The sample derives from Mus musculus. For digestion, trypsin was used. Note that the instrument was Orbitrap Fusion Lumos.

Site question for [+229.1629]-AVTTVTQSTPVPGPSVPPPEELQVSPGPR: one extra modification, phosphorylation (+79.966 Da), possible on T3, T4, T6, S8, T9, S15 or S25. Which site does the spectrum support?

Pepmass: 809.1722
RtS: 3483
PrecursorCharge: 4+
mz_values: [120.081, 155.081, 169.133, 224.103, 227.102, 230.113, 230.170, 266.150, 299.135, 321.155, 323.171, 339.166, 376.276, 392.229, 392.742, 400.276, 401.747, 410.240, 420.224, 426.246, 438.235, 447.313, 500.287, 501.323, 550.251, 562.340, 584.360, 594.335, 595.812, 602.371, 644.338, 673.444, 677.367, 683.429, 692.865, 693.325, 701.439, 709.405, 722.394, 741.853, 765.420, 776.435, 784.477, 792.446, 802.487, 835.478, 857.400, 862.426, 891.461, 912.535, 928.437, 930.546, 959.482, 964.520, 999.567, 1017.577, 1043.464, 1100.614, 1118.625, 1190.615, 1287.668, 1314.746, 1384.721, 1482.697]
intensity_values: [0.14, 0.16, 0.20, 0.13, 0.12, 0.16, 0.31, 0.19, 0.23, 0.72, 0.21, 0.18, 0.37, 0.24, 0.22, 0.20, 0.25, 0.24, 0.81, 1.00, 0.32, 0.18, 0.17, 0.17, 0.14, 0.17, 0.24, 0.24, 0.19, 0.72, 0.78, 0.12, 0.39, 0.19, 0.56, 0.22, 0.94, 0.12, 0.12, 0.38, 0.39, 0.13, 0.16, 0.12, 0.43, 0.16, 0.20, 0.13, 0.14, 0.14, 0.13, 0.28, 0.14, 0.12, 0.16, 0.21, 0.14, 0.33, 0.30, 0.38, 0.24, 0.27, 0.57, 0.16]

y12^2 at 693.325, y13^2 at 741.853 and y13 at 1482.697 will fit S25 but will not fit S15. Evidence: y13^2 at 741.853, b9 at 1118.625 and b11 at 1314.746. Fits S25. Does not fit T9. Localization to S25 is in line with y13^2 at 741.853, b9 at 1118.625 and b11 at 1314.746; localization to S8 is not. Modification site S25, peptide [+229.1629]-AVTTVTQSTPVPGPSVPPPEELQVS[+79.9663]PGPR.

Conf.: firm, 99%
Ions assigned: {"426.246": "y4", "693.325": "y12^2", "1482.697": "y13", "741.853": "y13^2", "400.276": "b2", "501.323": "b3", "602.371": "b4", "701.439": "b5", "802.487": "b6", "930.546": "b7", "1017.577": "b8", "1118.625": "b9", "1314.746": "b11", "594.335": "y6-H3PO4", "722.394": "y7-H3PO4", "835.478": "y8-H3PO4", "964.520": "y9-H3PO4", "1190.615": "y11-H3PO4", "595.812": "y11-H3PO4^2", "1287.668": "y12-H3PO4", "644.338": "y12-H3PO4^2", "1384.721": "y13-H3PO4", "692.865": "y13-H3PO4^2", "584.360": "b4-H2O", "683.429": "b5-H2O", "784.477": "b6-H2O", "912.535": "b7-H2O", "999.567": "b8-H2O", "1100.614": "b9-H2O", "673.444": "a5", "155.081": "int. PG", "227.102": "int. PE", "230.113": "int. TQ", "339.166": "int. PGPS", "438.235": "int. PGPSV", "550.251": "int. PPPEE", "230.170": "cleaved tag"}